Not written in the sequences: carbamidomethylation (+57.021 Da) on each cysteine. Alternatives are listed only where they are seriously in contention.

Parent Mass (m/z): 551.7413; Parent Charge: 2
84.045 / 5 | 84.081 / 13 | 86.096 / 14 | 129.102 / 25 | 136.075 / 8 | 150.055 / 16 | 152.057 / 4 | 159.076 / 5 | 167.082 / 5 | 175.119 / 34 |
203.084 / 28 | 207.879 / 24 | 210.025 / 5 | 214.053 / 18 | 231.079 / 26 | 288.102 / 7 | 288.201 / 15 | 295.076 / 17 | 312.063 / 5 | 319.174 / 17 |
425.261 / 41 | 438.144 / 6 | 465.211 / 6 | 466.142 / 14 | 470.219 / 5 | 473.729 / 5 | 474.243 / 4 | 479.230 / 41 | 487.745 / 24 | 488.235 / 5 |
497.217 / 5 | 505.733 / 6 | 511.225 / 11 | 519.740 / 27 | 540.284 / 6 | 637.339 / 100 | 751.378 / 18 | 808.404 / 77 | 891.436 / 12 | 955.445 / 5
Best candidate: M[Oxidation]M[Oxidation]GNPDHLR
Match confidence: 99%
Competing matches: nothing close
Calculated monoisotopic mass: 1101.4695 Da; Bond coverage: 8 of 8; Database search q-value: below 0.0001; Protein match: O-methyltransferase family protein (RAM_27730, A0A9R0UAS4); Protein's organism: Amycolatopsis mediterranei; Observed mass: 1101.468 Da; Residues whose order the peaks leave open: none
Annotated peaks: 86.096 = immonium L/I, 175.119 = y1, 231.079 = b2-64, 288.102 = b3-64, 288.201 = y2, 295.076 = b2, 319.174 = y5(2+), 425.261 = y3, 438.144 = a4, 466.142 = b4, 519.740 = p-64(2+), 540.284 = y4, 637.339 = y5, 751.378 = y6, 808.404 = y7, 891.436 = y8-64, 955.445 = y8

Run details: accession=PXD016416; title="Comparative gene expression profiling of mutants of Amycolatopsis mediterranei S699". Taxonomy: Amycolatopsis mediterranei S699. The sample: material: cells. The proteins had been digested by trypsin. Instrument | Q Exactive.